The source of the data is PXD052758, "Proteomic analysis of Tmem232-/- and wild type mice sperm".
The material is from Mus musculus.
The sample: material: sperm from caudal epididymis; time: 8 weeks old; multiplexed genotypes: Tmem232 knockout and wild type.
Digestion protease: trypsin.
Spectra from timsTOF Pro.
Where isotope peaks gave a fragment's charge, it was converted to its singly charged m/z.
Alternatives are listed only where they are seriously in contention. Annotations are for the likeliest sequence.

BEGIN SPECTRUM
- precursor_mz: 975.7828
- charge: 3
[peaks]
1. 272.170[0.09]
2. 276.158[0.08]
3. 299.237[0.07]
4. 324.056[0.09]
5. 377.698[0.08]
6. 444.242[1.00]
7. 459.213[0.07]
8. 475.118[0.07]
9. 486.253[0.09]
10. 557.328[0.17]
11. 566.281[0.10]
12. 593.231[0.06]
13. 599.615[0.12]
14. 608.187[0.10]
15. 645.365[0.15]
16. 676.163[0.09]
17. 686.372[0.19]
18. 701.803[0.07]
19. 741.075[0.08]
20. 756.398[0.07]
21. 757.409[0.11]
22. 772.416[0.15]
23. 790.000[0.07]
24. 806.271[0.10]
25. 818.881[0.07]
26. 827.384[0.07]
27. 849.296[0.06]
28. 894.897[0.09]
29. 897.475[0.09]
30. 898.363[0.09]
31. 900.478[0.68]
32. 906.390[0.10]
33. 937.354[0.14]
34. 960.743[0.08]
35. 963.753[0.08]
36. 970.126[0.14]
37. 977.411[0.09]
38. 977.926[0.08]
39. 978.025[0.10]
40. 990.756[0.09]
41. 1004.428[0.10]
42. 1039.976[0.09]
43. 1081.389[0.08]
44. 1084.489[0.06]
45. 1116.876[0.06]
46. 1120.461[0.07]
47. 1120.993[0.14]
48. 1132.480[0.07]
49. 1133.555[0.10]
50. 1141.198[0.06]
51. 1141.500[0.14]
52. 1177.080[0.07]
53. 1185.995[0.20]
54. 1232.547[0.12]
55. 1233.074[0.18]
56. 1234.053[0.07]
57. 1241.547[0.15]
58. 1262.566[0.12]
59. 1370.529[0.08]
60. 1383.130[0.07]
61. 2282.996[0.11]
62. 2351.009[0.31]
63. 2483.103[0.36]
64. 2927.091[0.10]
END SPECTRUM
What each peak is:
276.158	y2 +EK
444.242	y4 +PA
557.328	y5 +L
772.416	y7 +QS
900.478	y9 +GA
566.281	y11^2 +C[+57.0215]A
486.253	b4
686.372	b6 +TV
757.409	b7 +A
977.926	b17^2
1141.500	b21^2
1241.547	b23^2 +SL
1004.428	b18-H2O^2
1132.480	b21-H2O^2
2351.009	b22-H2O
1232.547	b23-H2O^2
970.126	p-NH3^3
Match: KVEETVATSEM[+15.9949]DESLEC[+57.0215]AGAQSLPAEK - fairly confident
Mods: oxidation on M11 and carbamidomethylation on C17
Elemental formula: C119H197N31O50S2
Backbone bonds with an ion: 11 of 26
From protein: A-kinase anchor protein 12 (Akap12, Q9WTQ5)
Species: Mus musculus
Order not fixed by the main ion series: K1-E4, T5-V6, T8-E16, G19-A20, P24-A25, E26-K27